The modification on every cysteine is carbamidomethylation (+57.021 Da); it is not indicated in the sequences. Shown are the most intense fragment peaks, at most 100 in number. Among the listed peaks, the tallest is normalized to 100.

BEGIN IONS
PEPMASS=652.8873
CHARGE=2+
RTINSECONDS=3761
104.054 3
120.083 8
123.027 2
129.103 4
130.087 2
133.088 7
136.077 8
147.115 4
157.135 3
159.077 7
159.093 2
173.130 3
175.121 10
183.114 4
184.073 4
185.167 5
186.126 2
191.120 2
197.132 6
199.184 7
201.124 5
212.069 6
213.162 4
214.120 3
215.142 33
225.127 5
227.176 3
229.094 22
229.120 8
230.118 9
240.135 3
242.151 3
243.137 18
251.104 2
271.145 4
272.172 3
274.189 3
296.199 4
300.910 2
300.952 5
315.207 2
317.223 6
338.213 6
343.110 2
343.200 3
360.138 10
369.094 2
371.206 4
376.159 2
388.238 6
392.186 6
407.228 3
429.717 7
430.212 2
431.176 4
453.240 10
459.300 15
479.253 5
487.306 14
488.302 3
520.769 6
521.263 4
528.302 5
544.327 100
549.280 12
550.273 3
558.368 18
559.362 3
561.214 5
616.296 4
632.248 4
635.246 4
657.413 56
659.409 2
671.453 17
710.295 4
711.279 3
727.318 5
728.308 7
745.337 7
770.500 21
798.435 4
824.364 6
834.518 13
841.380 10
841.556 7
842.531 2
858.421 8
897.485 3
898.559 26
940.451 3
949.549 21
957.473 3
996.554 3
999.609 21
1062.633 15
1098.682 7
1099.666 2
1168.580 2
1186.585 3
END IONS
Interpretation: ELLDYLVAAGLK
Confidence: very strong, 99%
Calculated monoisotopic mass: 1303.7388 Da
Mass error: +16.3 ppm
Share of listed intensity explained: 26%
Bond coverage: 8 of 11
From protein: Manganese transport regulator (RAK27_06355, A0AAW9K1T2)
Position in protein: 163-174
Taxon: Carnobacterium maltaromaticum
Stretches of unproven order: E1-L2, G10-L11
Fragment annotation:
147.115  y1
317.223  y3
459.300  y5
558.368  y6
671.453  y7
834.518  y8
949.549  y9
1062.633  y10
243.137  b2
129.103  y1-H2O
130.087  y1-NH3
225.127  b2-H2O
338.213  b3-H2O
453.240  b4-H2O
215.142  a2
242.151  internal VAA
392.186  internal LDY
136.077  Y immonium
Probably co-isolated: NNMANSLLVTGAILGVNVR (3+, m/z 652.70): y1 175.121, b2 229.094, y2 274.189, b3 360.138, y3 388.238, b4 431.176, y4 487.306, y5 544.327, y6 657.413, b7 745.337, y7 770.500, b8 858.421, y9 898.559, y10 999.609, y11 1098.682

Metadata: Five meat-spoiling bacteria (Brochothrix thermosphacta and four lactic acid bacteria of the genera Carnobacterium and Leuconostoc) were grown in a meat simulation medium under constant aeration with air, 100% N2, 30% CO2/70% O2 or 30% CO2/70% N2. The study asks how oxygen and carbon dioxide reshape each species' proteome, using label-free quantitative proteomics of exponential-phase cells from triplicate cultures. Experimental condition: material: bacterial cells; medium: meat simulation medium; time: exponential growth phase. The digestion used trypsin. Spectra from Q Exactive HF-X, fragmentation method HCD.